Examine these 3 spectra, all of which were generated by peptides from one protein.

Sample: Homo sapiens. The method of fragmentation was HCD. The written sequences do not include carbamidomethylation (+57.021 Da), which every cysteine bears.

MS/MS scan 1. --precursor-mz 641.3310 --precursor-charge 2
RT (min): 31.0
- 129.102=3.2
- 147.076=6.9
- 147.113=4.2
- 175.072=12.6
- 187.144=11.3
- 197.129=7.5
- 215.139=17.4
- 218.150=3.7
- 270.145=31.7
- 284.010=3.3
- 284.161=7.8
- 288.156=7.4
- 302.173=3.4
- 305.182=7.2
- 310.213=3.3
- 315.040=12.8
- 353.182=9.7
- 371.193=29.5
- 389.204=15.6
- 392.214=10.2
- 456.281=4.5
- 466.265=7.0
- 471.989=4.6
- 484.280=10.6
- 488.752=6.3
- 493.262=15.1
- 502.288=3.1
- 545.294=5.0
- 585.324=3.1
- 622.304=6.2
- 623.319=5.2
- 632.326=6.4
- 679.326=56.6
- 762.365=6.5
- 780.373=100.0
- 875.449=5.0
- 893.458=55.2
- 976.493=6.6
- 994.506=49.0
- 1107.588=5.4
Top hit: SSLTLTGETSSAK (high, 99%)
Annotation: 129.102 y1-H2O, 147.076 a2, 147.113 y1, 175.072 b2, 187.144 internal-LT-CO, 197.129 internal-LT-H2O, 215.139 internal-LT, 218.150 y2, 270.145 b3-H2O, 284.161 internal-SLT-H2O, 288.156 b3, 302.173 internal-SLT, 305.182 y3, 371.193 b4-H2O, 389.204 b4, 392.214 y4, 484.280 b5-H2O, 488.752 y10-H2O 2+, 493.262 y5, 502.288 b5, 545.294 y11-H2O 2+, 585.324 b6-H2O, 622.304 y6, 632.326 precursor-H2O 2+, 679.326 y7, 762.365 y8-H2O, 780.373 y8, 875.449 y9-H2O, 893.458 y9, 976.493 y10-H2O, 994.506 y10, 1107.588 y11

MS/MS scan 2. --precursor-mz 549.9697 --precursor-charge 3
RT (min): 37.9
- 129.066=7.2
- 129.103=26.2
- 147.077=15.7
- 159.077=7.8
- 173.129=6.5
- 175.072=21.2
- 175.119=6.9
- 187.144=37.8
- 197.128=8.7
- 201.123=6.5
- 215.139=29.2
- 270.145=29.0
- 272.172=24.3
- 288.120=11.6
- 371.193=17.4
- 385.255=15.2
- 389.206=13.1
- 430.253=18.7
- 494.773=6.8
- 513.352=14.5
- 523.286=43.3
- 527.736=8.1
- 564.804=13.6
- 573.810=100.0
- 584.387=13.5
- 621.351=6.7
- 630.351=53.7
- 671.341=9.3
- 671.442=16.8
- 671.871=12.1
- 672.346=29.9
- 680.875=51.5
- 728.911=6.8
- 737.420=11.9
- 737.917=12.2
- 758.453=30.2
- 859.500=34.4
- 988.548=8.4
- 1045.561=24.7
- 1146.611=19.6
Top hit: SSLTLTGETSSAKLPR (high, 99%)
Annotation: 147.077 a2, 159.077 internal-TG, 173.129 internal-SL-CO, 175.072 b2, 175.119 y1, 187.144 internal-LT-CO, 197.128 internal-LT-H2O, 201.123 internal-SL, 215.139 internal-LT, 270.145 b3-H2O, 272.172 y2, 288.120 internal-TGE, 371.193 b4-H2O, 385.255 y3, 389.206 b4, 430.253 y8 2+, 494.773 y9 2+, 513.352 y4, 523.286 y10 2+, 564.804 y11-H2O 2+, 573.810 y11 2+, 584.387 y5, 621.351 y12-H2O 2+, 630.351 y12 2+, 671.871 y13-H2O 2+, 680.875 y13 2+, 728.911 y14-NH3 2+, 737.420 y14 2+, 737.917 y14 2+ iso1, 758.453 y7, 859.500 y8, 988.548 y9, 1045.561 y10, 1146.611 y11

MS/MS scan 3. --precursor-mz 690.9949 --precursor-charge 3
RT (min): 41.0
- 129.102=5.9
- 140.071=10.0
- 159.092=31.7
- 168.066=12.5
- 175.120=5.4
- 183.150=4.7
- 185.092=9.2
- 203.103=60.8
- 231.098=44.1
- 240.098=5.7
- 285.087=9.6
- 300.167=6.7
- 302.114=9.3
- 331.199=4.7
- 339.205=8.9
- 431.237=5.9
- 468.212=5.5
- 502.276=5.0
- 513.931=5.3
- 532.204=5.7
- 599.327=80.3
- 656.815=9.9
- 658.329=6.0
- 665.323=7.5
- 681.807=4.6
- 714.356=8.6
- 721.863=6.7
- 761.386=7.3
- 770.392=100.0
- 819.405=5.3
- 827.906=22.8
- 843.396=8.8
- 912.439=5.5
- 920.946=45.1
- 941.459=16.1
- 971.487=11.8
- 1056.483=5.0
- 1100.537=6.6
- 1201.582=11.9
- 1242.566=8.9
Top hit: TEWDPLQTEKEDPAGQAR (high, 99%)
Annotation: 159.092 W immonium, 175.120 y1, 203.103 a2, 231.098 b2, 300.167 y6 2+, 302.114 internal-WD, 339.205 internal-PLQ, 431.237 y4, 502.276 y5, 532.204 b4, 599.327 y6, 656.815 y12-NH3 2+, 665.323 y12 2+, 714.356 y7, 721.863 y13 2+, 761.386 y14-H2O 2+, 770.392 y14 2+, 827.906 y15 2+, 843.396 y8, 912.439 y16-NH3 2+, 920.946 y16 2+, 971.487 y9, 1100.537 y10, 1201.582 y11

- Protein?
  Intraflagellar transport protein 43 homolog (IFT43, Q96FT9).

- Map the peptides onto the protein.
  SSLTLTGETSSAK (42-54), SSLTLTGETSSAKLPR (42-57), TEWDPLQTEKEDPAGQAR (189-206).

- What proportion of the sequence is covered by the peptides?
  The coverage comes to 34 of 208 residues, or 16%.